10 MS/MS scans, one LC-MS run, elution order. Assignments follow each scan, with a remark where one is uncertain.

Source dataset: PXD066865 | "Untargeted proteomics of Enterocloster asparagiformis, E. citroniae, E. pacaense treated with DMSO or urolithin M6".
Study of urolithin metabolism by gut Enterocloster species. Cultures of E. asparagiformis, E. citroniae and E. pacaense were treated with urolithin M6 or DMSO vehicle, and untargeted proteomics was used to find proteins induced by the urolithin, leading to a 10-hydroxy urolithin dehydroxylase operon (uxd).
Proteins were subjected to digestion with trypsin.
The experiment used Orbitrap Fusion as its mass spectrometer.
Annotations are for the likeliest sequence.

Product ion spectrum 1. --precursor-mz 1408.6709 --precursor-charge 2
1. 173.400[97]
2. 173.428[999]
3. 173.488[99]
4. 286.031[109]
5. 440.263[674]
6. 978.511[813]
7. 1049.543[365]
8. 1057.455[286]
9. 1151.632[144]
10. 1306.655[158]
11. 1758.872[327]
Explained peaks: 440.26 -> y4, 978.51 -> y9, 1049.54 -> y10, 1306.66 -> y12, 1758.87 -> y18, 1057.46 -> b11
Hits: {"ADGQSVGQANEPGAGAVQEAPQANQPPAR isolated at M+1": "60%"}

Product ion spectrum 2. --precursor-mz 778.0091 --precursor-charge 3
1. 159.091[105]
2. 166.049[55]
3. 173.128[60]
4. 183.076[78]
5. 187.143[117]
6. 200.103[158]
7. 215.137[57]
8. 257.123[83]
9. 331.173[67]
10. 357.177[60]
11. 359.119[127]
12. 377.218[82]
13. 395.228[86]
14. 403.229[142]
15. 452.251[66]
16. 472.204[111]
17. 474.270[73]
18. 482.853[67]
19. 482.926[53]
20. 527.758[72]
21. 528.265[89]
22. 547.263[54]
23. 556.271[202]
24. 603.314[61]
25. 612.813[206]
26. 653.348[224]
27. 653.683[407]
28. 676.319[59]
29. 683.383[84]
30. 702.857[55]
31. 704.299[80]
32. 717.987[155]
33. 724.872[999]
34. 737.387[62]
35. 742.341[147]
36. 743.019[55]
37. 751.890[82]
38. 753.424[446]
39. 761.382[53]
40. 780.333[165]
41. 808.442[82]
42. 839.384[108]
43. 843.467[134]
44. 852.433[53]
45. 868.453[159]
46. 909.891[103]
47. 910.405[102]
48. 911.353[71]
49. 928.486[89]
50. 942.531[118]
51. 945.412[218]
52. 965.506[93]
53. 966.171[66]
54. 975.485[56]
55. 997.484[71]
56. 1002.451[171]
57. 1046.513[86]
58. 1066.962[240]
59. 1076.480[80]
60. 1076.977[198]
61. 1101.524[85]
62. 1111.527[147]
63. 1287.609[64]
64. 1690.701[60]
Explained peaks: 676.32 -> y6, 839.38 -> y7, 1002.45 -> y8, 1101.52 -> y9, 1287.61 -> y10, 909.89 -> y15²⁺, 945.41 -> y16²⁺, 1066.96 -> y18²⁺, 200.10 -> b2, 257.12 -> b3, 183.08 -> b2-NH3, 159.09 -> immonium W
Hits: {"AQGWAEEDGTWVYYNKDGDK": "90%"}
Cleavages seen: 9 of 19; Protein: Cell wall-binding repeat protein (CLOSTASPAR_06178, C0DA75)

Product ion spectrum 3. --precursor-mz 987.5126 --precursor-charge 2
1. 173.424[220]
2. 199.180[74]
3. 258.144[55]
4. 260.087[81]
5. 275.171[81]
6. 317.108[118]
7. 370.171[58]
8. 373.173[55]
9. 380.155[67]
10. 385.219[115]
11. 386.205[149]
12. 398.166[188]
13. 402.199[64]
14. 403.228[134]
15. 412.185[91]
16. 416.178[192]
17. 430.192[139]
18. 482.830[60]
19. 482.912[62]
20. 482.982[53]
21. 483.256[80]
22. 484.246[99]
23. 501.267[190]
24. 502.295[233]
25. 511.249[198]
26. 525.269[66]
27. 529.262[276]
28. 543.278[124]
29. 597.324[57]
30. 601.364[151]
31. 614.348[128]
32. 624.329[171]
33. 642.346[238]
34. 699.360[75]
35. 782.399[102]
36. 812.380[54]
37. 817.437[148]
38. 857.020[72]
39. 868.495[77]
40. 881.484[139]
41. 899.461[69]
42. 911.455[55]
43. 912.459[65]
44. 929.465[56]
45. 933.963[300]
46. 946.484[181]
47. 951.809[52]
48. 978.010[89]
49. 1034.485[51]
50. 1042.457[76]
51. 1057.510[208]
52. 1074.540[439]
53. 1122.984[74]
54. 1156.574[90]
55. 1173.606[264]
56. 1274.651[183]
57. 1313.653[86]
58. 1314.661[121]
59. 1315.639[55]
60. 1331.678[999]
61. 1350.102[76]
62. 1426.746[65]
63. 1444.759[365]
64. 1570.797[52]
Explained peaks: 275.17 -> y2, 403.23 -> y3, 502.30 -> y4, 601.36 -> y5, 817.44 -> y7, 946.48 -> y8, 1074.54 -> y9, 1173.61 -> y10, 1274.65 -> y11, 1331.68 -> y12, 1444.76 -> y13, 416.18 -> b5, 529.26 -> b6, 642.35 -> b7, 699.36 -> b8, 1156.57 -> b12, 1570.80 -> b16, 258.14 -> y2-NH3, 385.22 -> y3-H2O, 386.21 -> y3-NH3, 929.47 -> y8-NH3, 1057.51 -> y9-NH3, 1313.65 -> y12-H2O, 1314.66 -> y12-NH3, 1426.75 -> y13-H2O, 398.17 -> b5-H2O, 511.25 -> b6-H2O, 624.33 -> b7-H2O, 782.40 -> b9-H2O, 881.48 -> b10-H2O, 501.27 -> a6, 614.35 -> a7, 978.01 -> p-H2O²⁺, 260.09 -> int. SGD, 317.11 -> int. GSGD, 373.17 -> int. SGDI
Hits: {"VGSGDIIGTVQETDVVQQK isolated at M+1": "99%"}
Cleavages seen: 12 of 18; Protein: V-type ATP synthase alpha chain (atpA, A0ABV1D1J5)

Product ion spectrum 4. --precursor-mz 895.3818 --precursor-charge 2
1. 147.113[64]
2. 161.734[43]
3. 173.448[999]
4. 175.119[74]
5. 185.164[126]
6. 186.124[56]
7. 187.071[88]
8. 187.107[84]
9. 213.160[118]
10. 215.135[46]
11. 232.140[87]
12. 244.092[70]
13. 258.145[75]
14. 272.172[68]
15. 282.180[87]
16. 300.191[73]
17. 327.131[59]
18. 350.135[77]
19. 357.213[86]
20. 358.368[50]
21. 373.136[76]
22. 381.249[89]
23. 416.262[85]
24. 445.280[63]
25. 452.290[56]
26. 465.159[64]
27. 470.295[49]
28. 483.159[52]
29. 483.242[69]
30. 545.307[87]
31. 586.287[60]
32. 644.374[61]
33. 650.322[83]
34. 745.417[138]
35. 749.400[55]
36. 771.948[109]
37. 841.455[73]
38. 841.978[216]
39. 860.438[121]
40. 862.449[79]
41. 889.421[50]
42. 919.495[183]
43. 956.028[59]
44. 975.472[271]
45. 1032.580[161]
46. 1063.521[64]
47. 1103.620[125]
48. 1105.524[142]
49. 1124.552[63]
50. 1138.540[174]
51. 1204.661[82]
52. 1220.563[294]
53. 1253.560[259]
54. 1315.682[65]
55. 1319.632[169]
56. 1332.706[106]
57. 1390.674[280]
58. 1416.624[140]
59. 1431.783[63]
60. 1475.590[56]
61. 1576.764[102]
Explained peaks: 175.12 -> y1, 232.14 -> y2, 416.26 -> y4, 545.31 -> y5, 644.37 -> y6, 745.42 -> y7, 860.44 -> y8, 975.47 -> y9, 1138.54 -> y10, 1253.56 -> y11, 1416.62 -> y12, 187.07 -> b2, 244.09 -> b3, 373.14 -> b4, 350.14 -> int. GEY, 465.16 -> int. DGEY
Hits: {"ADGEYDYDDTVEALGR isolated at M+1": "99%"}
Cleavages seen: 13 of 15; Protein: Probable tRNA sulfurtransferase (thiI, A0ABV1D465)

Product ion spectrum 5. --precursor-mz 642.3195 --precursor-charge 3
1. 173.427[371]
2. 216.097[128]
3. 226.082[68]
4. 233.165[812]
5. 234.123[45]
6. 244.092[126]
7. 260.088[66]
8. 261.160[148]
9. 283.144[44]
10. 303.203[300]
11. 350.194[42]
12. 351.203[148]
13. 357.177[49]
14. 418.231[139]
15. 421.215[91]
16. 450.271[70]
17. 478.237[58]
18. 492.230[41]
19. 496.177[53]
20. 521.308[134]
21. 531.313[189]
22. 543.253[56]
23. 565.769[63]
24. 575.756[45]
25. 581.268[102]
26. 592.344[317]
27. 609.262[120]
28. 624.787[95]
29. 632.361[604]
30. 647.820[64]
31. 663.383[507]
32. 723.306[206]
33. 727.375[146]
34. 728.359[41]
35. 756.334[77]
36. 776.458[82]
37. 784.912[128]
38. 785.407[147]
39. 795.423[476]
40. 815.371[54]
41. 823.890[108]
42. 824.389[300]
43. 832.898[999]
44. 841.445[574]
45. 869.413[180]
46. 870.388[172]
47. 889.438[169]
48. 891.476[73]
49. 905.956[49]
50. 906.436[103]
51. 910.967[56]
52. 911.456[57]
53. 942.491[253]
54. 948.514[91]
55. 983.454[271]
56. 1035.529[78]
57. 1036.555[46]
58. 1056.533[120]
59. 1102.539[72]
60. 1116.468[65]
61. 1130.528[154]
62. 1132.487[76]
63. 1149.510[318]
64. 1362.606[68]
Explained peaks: 303.20 -> y3, 418.23 -> y4, 531.31 -> y5, 632.36 -> y6, 795.42 -> y7, 942.49 -> y8, 1056.53 -> y9, 756.33 -> b6, 869.41 -> b7, 983.45 -> b8, 492.23 -> b8²⁺, 1130.53 -> b9, 565.77 -> b9²⁺
Hits: {"[Acetyl]-YIADHNINFYTIDGVK": "75%"}

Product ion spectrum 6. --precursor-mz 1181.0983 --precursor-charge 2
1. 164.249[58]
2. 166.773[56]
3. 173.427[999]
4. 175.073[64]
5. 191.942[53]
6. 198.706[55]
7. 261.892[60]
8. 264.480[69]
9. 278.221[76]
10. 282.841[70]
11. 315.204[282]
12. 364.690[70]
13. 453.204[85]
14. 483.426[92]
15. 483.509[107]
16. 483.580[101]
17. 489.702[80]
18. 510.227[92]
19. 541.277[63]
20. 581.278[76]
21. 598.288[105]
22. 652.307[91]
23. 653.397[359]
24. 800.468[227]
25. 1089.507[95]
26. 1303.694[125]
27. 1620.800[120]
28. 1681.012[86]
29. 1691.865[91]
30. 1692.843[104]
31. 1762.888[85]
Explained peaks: 315.20 -> y3, 653.40 -> y6, 800.47 -> y7, 1620.80 -> y15, 1691.87 -> y16, 1762.89 -> y17, 598.29 -> b7, 510.23 -> b6-NH3, 581.28 -> b7-NH3, 652.31 -> b8-NH3
Hits: {"AAAQANAAAADDTSAFIFPQIPAK isolated at M+1": "90%"}
Cleavages seen: 6 of 23; Protein: Na+/glutamate symporter (WMQ36_16790, A0ABV1DBV4)

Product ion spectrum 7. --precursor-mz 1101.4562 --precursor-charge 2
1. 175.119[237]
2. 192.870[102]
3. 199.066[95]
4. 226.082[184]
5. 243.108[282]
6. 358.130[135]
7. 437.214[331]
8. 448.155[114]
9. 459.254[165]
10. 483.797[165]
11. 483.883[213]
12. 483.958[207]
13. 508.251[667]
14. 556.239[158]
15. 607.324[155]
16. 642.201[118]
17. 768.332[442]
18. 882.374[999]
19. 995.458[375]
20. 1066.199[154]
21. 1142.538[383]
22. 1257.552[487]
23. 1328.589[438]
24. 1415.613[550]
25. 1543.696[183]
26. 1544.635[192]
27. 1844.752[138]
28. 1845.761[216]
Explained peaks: 175.12 -> y1, 437.21 -> y3, 508.25 -> y4, 768.33 -> y6, 882.37 -> y7, 995.46 -> y8, 1257.55 -> y10, 1328.59 -> y11, 1415.61 -> y12, 243.11 -> b2, 226.08 -> b2-NH3, 642.20 -> b6-NH3
Hits: {"NQDN[+0.9840]GEQSADFINC[+58.0055]VAFDR": "90%"}
Protein: Single-stranded DNA-binding protein (CLOSTASPAR_00444, C0CTZ5)

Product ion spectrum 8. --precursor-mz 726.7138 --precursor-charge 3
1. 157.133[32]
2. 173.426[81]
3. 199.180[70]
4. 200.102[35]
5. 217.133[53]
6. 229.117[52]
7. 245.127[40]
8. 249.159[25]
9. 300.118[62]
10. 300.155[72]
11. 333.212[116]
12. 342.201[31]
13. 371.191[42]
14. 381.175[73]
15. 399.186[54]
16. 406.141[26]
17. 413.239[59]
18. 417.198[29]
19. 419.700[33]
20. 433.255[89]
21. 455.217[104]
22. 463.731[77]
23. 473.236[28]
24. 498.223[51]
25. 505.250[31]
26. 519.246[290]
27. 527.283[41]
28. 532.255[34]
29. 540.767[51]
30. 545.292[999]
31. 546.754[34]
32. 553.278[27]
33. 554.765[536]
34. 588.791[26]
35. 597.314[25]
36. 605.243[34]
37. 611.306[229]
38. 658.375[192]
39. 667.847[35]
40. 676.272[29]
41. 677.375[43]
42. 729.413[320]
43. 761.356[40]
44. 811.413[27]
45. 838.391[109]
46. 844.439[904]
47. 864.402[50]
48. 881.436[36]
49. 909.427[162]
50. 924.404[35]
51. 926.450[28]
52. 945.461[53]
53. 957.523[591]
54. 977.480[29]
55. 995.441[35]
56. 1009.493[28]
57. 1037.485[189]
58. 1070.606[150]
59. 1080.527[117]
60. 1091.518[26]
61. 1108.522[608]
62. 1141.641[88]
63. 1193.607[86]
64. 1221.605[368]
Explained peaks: 333.21 -> y3, 545.29 -> y5, 658.38 -> y6, 729.41 -> y7, 844.44 -> y8, 957.52 -> y9, 1070.61 -> y10, 1141.64 -> y11, 433.26 -> b3, 217.13 -> b3²⁺, 677.38 -> b5, 838.39 -> b6, 419.70 -> b6²⁺, 909.43 -> b7, 455.22 -> b7²⁺, 1037.49 -> b8, 519.25 -> b8²⁺, 1108.52 -> b9, 554.77 -> b9²⁺, 1221.61 -> b10, 611.31 -> b10²⁺, 667.85 -> b11²⁺, 527.28 -> y5-H2O, 249.16 -> a2, 881.44 -> a7, 1009.49 -> a8, 1080.53 -> a9, 1193.61 -> a10, 200.10 -> int. AQ, 229.12 -> int. ID, 245.13 -> int. PF, 300.12 -> int. PDS, 300.16 -> int. IDA, 342.20 -> int. LID, 399.19 -> int. PDSV, 406.14 -> int. PFC[+58.0055], 413.24 -> int. ALID, 676.27 -> int. PFC[+58.0055]AQA
Hits: {"LYRPFC[+58.0055]AQALIDAIPDSVK": "40%"}

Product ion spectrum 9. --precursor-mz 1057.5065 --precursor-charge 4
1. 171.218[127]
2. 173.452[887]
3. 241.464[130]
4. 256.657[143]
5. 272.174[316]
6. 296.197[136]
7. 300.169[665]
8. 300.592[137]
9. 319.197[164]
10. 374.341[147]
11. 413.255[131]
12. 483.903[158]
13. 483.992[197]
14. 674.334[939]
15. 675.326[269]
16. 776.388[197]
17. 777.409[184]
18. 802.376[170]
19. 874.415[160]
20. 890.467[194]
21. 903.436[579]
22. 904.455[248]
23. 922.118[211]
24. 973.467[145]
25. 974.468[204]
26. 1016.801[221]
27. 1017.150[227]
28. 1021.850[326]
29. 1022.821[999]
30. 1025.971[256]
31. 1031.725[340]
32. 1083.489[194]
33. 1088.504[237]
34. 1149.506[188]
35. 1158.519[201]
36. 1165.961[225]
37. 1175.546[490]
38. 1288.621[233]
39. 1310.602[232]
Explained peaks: 319.20 -> y3, 674.33 -> y6, 802.38 -> y7, 903.44 -> y8, 974.47 -> y9, 1088.50 -> y10, 1175.55 -> y11, 1288.62 -> y12, 300.17 -> b2, 413.26 -> b3, 776.39 -> b6, 1158.52 -> y11-NH3, 272.17 -> a2
Hits: {"LWIEYALSPDC[+58.0055]VDHAKEN[+0.9840]GSYQFLVLSNATQPEEATK isolated at M+1": "45%", "LWIEYALSPDC[+58.0055]VDHAKENGSYQFLVLSNATQPEEATK isolated at M+2": "40%"}
A deamidated peptide is hard to tell from a heavier isotope of the unmodified one.

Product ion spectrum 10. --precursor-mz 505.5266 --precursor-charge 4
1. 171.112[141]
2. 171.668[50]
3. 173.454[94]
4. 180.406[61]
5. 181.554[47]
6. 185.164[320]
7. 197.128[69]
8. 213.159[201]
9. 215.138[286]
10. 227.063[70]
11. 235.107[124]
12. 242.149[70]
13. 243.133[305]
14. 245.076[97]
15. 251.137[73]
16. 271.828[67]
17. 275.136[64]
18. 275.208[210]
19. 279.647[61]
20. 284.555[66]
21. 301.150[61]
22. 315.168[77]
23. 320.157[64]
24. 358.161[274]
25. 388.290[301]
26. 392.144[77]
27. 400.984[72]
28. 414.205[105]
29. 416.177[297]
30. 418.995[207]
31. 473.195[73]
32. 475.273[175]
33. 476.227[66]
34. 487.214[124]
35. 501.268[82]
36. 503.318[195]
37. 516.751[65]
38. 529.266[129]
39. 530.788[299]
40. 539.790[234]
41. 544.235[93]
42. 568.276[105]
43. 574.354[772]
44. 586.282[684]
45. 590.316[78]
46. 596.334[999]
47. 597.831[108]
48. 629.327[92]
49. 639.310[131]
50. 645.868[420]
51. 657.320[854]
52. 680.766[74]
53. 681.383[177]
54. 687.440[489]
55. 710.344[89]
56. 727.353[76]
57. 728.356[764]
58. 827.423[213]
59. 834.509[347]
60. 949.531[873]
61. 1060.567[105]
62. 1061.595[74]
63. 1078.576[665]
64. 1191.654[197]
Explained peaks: 275.21 -> y2, 388.29 -> y3, 503.32 -> y4, 574.35 -> y5, 687.44 -> y6, 834.51 -> y7, 949.53 -> y8, 475.27 -> y8²⁺, 1078.58 -> y9, 539.79 -> y9²⁺, 1191.65 -> y10, 596.33 -> y10²⁺, 645.87 -> y11²⁺, 681.38 -> y12²⁺, 301.15 -> b3, 416.18 -> b4, 529.27 -> b5, 586.28 -> b6, 657.32 -> b7, 728.36 -> b8, 827.42 -> b9, 1060.57 -> y9-H2O, 530.79 -> y9-H2O²⁺, 568.28 -> b6-H2O, 639.31 -> b7-H2O, 320.16 -> b7-H2O²⁺, 710.34 -> b8-H2O, 501.27 -> a5, 629.33 -> a7, 171.11 -> int. LG, 185.16 -> int. VL-CO, 213.16 -> int. VL, 215.14 -> int. LE-CO, 242.15 -> int. LGA, 243.13 -> int. LE, 245.08 -> int. ED, 358.16 -> int. LED, 392.14 -> int. EDF
Hits: {"DKGDLGAAVLEDFIADIKK isolated at M+1": "99%"}
Cleavages seen: 15 of 18; Protein: Threonine--tRNA ligase (thrS, A0ABV1DC25)